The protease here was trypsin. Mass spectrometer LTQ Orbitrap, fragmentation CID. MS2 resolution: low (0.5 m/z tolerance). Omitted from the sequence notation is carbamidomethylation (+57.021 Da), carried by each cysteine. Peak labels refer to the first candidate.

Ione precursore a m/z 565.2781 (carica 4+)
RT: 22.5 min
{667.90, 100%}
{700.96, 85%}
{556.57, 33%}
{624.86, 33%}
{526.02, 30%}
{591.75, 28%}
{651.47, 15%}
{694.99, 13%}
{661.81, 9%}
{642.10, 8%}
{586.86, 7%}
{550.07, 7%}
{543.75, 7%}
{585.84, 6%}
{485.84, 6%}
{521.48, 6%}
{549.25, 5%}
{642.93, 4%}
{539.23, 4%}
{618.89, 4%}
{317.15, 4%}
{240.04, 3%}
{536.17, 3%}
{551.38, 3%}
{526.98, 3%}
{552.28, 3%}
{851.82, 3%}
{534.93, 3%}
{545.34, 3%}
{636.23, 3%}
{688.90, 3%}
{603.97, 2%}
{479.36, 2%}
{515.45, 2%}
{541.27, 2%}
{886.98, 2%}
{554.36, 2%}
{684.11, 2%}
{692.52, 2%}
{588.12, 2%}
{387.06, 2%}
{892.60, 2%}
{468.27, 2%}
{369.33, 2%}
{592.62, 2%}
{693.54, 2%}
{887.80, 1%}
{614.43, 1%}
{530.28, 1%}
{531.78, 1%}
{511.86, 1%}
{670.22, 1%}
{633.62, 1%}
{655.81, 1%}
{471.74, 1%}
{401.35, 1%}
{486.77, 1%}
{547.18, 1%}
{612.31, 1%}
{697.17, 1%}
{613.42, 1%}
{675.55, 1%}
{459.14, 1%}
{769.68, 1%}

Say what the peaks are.
240.04 b3-H2O, 317.15 y3, 479.36 b10^2+, 485.84 y9^2+, 539.23 b6-H2O, 543.75 b11^2+, 586.86 y11^2+, 591.75 y17^3+, 624.86 y18^3+, 651.47 y12^2+, 661.81 y19-H2O^3+, 667.90 y19^3+, 700.96 y20^3+

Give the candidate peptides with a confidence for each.
GTVEVAGTNKETTTQGHDDLGK
Match confidence: 0.99
Close rivals: none close